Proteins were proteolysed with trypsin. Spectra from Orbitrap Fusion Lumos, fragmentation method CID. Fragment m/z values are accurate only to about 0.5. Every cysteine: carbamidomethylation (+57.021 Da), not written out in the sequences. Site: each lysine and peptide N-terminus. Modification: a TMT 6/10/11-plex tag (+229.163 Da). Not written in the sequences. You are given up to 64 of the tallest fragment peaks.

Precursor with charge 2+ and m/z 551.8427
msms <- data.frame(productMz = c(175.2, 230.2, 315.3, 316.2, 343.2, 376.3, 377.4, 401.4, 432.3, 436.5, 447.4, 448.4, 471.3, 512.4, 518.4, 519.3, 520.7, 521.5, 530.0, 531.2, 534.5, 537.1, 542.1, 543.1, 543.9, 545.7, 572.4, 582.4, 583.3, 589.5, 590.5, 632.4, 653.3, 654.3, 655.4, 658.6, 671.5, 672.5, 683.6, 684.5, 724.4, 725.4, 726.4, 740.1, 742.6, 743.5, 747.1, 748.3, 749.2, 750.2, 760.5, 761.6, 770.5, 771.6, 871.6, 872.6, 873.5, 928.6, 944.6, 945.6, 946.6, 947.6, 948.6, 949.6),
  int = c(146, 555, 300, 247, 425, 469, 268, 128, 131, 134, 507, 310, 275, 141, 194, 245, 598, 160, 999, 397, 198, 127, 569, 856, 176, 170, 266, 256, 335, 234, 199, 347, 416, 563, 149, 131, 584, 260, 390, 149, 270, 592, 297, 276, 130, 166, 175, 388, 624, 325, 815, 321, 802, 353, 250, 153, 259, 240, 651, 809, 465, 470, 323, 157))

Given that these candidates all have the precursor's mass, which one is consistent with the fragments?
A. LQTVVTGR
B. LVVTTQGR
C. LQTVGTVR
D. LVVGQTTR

It's A: LQTVVTGR.

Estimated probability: 0.99
Matched peaks:
mz,ion
175.2,y1
432.3,y4
632.4,y6
760.5,y7
343.2,b1
471.3,b2
572.4,b3
671.5,b4
770.5,b5
871.6,b6
928.6,b7
315.3,a1
543.1,parent-H2O 2+
672.5,b4 isotope
761.6,y7 isotope
771.6,b5 isotope
872.6,b6 isotope